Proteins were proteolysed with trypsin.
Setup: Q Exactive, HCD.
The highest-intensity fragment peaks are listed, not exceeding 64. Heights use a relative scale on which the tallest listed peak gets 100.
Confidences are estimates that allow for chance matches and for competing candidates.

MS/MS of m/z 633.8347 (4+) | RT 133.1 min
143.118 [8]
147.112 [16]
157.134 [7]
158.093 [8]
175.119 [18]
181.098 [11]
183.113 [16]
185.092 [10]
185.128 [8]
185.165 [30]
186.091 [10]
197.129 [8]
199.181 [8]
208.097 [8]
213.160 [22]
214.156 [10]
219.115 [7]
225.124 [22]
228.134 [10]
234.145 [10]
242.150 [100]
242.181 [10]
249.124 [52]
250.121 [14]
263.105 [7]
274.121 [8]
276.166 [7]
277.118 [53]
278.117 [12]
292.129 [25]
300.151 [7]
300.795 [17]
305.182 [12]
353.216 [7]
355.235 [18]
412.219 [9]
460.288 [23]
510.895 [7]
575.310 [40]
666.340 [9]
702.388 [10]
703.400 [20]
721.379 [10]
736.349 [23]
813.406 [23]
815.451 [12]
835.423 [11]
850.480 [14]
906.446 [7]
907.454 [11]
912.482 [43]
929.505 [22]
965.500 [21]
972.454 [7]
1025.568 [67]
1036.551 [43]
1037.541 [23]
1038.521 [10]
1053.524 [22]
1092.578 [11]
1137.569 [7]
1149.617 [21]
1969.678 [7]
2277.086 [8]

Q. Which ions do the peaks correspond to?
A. 158.093 y1-NH3 | 175.119 y1 | 249.124 a2 | 276.166 y2 | 277.118 b2 | 412.219 int. PSIN | 460.288 y4 | 575.310 y5 | 702.388 b6 | 703.400 y6 | 815.451 b7 | 850.480 y7 | 906.446 b15-H2O++ | 907.454 y15-NH3++ | 912.482 b8-NH3 | 929.505 b8 | 965.500 y8 | 1036.551 y9 | 1092.578 b9 | 1149.617 y10

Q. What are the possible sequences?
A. FEIKPSINYYQLADFKDALTR (prob. 0.99)
Probably co-isolated: LQIVFDFVASK (2+, m/z 633.86): 147.112 y1 | 234.145 y2 | 242.150 b2 | 305.182 y3 | 355.235 b3 | 666.340 y6 | 1025.568 y9